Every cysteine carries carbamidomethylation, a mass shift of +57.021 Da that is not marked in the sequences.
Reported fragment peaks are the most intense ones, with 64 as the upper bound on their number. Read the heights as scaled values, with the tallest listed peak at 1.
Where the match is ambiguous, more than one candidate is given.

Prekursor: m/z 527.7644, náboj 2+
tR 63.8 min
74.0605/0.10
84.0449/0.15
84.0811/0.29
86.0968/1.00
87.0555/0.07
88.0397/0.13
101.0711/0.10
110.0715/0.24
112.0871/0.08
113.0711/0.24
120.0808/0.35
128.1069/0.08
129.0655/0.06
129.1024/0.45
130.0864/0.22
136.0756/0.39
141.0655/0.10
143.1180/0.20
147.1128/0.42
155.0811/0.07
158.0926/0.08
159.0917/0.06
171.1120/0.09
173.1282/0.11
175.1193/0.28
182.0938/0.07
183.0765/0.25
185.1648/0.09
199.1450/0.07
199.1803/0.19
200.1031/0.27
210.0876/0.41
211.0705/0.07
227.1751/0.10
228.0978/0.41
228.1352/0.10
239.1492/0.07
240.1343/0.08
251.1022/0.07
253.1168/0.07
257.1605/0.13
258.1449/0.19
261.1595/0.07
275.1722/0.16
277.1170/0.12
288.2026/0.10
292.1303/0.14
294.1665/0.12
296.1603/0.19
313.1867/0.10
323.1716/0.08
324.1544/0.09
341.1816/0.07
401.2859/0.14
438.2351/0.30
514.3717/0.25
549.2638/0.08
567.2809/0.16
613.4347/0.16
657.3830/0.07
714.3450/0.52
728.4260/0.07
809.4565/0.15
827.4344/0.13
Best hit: [+26.0157]-NSLFEYQK [90%]
Modified residues: an acetaldehyde adduct on the N-terminus
Calculated monoisotopic mass: 1053.5131 Da
Bonds covered: 7 of 7
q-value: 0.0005
Source protein: Fibrinogen alpha chain (FGA, P02671)
Ion assignments: 84.0449 immonium E-H2O | 84.0811 immonium K-NH3 | 86.0968 immonium L/I | 87.0555 immonium N | 101.0711 immonium Q | 113.0711 a1 | 120.0808 immonium F | 129.1024 y1-H2O | 130.0864 y1-NH3 | 136.0756 immonium Y | 141.0655 b1 | 147.1128 y1 | 200.1031 a2 | 210.0876 b2-H2O | 211.0705 b2-NH3 | 228.0978 b2 | 257.1605 y2-H2O | 258.1449 y2-NH3 | 261.1595 internal LF | 275.1722 y2 | 277.1170 internal FE | 292.1303 internal YQ | 313.1867 a3 | 323.1716 b3-H2O | 324.1544 b3-NH3 | 341.1816 b3 | 438.2351 y3 | 549.2638 y4-H2O | 567.2809 y4 | 714.3450 y5 | 827.4344 y6

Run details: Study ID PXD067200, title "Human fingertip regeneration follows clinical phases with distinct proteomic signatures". organism=Homo sapiens. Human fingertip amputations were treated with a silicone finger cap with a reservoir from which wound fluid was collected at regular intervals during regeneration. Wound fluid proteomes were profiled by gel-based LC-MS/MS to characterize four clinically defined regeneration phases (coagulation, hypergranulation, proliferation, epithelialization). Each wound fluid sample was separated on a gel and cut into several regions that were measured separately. Experimental condition: material: wound fluid; clinical group: fingertip amputation wound; treatment: silicone finger cap. The protein sample was treated with trypsin for digestion. Acquisition was done on Q Exactive HF.